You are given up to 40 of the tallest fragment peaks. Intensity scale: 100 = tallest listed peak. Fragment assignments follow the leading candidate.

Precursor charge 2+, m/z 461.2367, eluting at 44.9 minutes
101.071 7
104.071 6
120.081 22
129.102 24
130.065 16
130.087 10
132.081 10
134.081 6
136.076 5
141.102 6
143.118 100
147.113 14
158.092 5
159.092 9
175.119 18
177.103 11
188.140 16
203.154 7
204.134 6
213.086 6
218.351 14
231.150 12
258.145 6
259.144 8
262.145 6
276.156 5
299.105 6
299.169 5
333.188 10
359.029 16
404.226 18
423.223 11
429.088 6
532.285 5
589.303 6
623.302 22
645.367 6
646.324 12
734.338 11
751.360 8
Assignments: 147.113 = y1; 276.156 = y2; 423.223 = y3; 623.302 = y5; 751.360 = y6; 299.169 = b2; 646.324 = b5; 129.102 = y1-18; 130.087 = y1-17; 258.145 = y2-18; 734.338 = y6-17; 143.118 = a1; 101.071 = imm Q; 120.081 = imm F
Candidates:
1. [+57.0215]-IQAEFEK: 0.90
Modified residues: carbamidomethylation on the N-terminus
Molecular formula: C41H64N10O14
Theoretical neutral mass: 920.4603 Da
Error: -1.6 ppm
Share of listed intensity explained: 52%
Cleavages seen: 5 of 6
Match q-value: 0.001
From protein: Splicing factor 3A subunit 3 (SF3A3, Q12874)
Position in protein: 213-219
Taxon: Homo sapiens
Precursor neutral mass: 920.459 Da
Residues the ladder does not order: A3-E4

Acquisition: The sample was sourced from Homo sapiens. Experimental condition: material: CD4+ T helper cells (TH0 culture); treatment: UV crosslinking; extract: oligo-dT RNA interactome capture eluate, RNase treated. The digesting enzyme was trypsin. Acquisition: HCD on Q Exactive HF.